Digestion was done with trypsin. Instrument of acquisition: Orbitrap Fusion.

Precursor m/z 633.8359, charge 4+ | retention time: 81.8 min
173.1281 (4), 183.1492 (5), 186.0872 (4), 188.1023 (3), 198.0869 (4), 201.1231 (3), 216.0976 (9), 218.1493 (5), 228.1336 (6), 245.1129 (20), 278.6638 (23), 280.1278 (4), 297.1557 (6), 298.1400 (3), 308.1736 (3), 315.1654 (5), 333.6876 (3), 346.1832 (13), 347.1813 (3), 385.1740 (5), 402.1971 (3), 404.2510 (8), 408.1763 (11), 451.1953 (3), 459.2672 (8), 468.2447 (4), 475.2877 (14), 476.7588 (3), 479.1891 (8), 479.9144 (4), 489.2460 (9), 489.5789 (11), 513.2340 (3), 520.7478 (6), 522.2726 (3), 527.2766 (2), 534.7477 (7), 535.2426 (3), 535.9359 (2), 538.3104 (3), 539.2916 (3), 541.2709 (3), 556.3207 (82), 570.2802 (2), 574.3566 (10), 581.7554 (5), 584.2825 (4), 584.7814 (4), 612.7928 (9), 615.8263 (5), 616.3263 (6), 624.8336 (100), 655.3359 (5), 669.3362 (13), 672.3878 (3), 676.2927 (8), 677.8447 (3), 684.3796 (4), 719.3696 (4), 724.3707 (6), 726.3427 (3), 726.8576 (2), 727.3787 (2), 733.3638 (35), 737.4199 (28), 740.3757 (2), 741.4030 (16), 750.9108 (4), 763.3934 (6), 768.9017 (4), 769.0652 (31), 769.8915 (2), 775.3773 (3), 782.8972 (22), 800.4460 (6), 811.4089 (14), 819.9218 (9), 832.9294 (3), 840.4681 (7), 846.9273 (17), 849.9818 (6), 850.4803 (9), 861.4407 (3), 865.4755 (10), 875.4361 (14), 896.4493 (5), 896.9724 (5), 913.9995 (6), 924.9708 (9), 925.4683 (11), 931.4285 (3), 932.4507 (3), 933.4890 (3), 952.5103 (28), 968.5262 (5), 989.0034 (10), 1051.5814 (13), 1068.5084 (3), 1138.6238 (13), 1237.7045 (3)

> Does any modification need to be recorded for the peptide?
None.

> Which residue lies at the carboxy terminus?
That is arginine (R).

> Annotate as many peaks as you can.
228.1336 [b3]; 278.6638 [y5++]; 346.1832 [y3]; 459.2672 [y4]; 479.1891 [internal-PEDH]; 522.2726 [b16+++]; 539.2916 [y5-NH3]; 556.3207 [y5]; 684.3796 [y6]; 724.3707 [y7-NH3]; 741.4030 [y7]; 769.0652 [y22+++]; 782.8972 [b16++]; 840.4681 [y8]; 846.9273 [b17++]; 865.4755 [y17++]; 913.9995 [y18++]; 924.9708 [b19++]; 925.4683 [b19++ isotope]; 968.5262 [y9]; 989.0034 [b20++]; 1138.6238 [y11]; 1237.7045 [y12]

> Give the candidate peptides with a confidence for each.
GGIPEDHPLNAGHVGIQVGQPIGNR - 0.90